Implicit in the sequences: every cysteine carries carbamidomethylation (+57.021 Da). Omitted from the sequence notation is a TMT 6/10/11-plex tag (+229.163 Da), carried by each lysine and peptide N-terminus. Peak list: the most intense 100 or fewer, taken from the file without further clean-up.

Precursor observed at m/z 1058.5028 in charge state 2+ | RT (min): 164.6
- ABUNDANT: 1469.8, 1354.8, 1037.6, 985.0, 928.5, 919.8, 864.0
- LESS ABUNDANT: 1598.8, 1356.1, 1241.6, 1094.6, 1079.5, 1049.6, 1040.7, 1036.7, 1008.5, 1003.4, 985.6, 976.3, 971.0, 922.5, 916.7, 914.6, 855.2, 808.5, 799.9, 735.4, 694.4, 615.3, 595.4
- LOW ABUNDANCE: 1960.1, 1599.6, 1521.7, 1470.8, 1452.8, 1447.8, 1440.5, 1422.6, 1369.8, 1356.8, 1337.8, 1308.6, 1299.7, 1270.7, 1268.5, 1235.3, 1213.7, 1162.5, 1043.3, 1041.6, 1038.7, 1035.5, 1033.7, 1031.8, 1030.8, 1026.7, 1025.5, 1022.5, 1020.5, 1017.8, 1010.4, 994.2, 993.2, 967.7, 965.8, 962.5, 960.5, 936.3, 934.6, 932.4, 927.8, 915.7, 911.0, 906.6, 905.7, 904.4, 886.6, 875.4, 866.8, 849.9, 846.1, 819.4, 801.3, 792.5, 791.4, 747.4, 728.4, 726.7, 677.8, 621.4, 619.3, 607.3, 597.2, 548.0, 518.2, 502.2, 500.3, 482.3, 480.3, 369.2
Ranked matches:
1. LHDVNNDGFLDEQELE [99%]
Formula: C88[13C]4H139N22[15N]O34
Monoisotopic mass: 2114.9959 Da
Precursor mass error: -2.3 ppm
Intensity explained: 62%
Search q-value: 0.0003
Species: Rattus norvegicus
Order taken from the database: L1-H2
Peaks accounted for:
928.5 b14²⁺
985.0 b15²⁺
1037.6 b7
1354.8 b10
864.0 b13²⁺
1469.8 b11
1241.6 b9
735.4 b11²⁺
799.9 b12²⁺
1598.8 b12
808.5 b5
595.4 b3
1049.6 precursor-H2O²⁺
694.4 b4
1079.5 y9
922.5 b6
1094.6 b8
1422.6 y12
875.4 y7
1022.5 y8
791.4 b5-NH3
1213.7 a9
1521.7 y13
1308.6 y11
480.3 b2
1470.8 b11+i
1452.8 b11-NH3
1038.7 b7+i
1337.8 b10-NH3
518.2 y4
1020.5 b7-NH3
500.3 y4-H2O

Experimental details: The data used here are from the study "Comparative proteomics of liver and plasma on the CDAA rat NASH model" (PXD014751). Source organism: Rattus norvegicus. Conditions of this sample: strain: Han Wistar (RjHan:WI); time: 12 weeks on diet; diet: CDAA and CSAA animals mixed in one TMT plex. Protease used: trypsin. Note that the data were acquired on Orbitrap Fusion Lumos with CID fragmentation. MS2 resolution: low (0.5 m/z tolerance).